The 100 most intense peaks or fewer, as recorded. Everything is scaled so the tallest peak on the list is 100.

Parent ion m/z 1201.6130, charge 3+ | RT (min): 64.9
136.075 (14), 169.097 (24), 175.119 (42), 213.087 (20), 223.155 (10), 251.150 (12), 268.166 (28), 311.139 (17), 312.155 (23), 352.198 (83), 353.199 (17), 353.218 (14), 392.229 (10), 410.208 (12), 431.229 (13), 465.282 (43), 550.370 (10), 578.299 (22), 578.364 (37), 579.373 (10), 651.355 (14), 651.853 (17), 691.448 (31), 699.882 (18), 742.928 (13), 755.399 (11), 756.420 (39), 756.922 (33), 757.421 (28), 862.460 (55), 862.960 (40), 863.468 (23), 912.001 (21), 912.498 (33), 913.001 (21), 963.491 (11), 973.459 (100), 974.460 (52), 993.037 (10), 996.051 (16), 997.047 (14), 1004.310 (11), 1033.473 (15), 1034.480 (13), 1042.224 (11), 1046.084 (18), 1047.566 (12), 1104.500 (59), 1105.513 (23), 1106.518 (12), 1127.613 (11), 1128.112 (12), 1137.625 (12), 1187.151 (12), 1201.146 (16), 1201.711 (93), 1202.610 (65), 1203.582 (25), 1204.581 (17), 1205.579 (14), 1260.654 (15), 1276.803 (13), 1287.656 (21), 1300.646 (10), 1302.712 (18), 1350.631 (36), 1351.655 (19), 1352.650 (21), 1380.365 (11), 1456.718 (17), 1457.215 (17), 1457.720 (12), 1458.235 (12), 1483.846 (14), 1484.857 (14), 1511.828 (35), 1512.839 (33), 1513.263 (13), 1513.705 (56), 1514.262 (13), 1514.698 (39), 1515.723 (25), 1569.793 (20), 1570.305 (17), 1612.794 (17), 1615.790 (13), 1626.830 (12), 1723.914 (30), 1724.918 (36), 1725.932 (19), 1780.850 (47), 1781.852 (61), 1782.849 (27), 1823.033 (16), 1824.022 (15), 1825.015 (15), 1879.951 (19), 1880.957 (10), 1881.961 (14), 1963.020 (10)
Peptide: TLHLLLHSDRDPIPDVPAVYFVMPTEENIDR (high)
Elemental formula: C162H252N42O49S; Calculated mass: 3601.8239 Da; Share of listed intensity explained: 73%; Bond coverage: 16 of 30; Taxon: Homo sapiens
Annotation:
y8: 973.459
b3: 352.198
y15 13C: 1781.852
y9: 1104.500
y12: 1513.705
b15²⁺: 862.460
y8 13C: 974.460
y15: 1780.850
b4: 465.282
y1: 175.119
b15²⁺ 13C: 862.960
y12 13C: 1514.698
b13²⁺: 756.420
b5: 578.364
y11: 1350.631
b15 13C: 1724.918
b13: 1511.828
b13²⁺ 13C: 756.922
b16²⁺ 13C: 912.498
b13 13C: 1512.839
b6: 691.448
b15: 1723.914
internal VPA: 268.166
b13²⁺ 13C2: 757.421
y15 13C2: 1782.849
y10: 1203.582
internal PA: 169.097
internal PDV: 312.155
y9 13C: 1105.513
b15²⁺ 13C2: 863.468
internal PAVYF: 578.299
b16²⁺: 912.001
b16²⁺ 13C2: 913.001
internal DP: 213.087
y27²⁺: 1569.793
b15 13C2: 1725.932
y16: 1879.951
b12²⁺: 699.882
y25²⁺: 1456.718
y10 13C: 1204.581
b3 13C: 353.199
y27²⁺ 13C: 1570.305
y13: 1612.794
y25²⁺ 13C: 1457.215
b11²⁺ 13C: 651.853
internal YF: 311.139
b18²⁺: 996.051
a13: 1483.846
y10 13C2: 1205.579
imm Y: 136.075
a13 13C: 1484.857
y16 13C2: 1881.961
b11²⁺: 651.355
internal PAVY: 431.229
y26²⁺: 1513.263
internal VYF: 410.208
internal LH: 251.150
y9 13C2: 1106.518
y25²⁺ 13C2: 1457.720
internal LH-CO: 223.155
y16 13C: 1880.957
b5 13C: 579.373
a5: 550.370

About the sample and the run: In terms of species, the sample is from Homo sapiens. Fragmentation by HCD.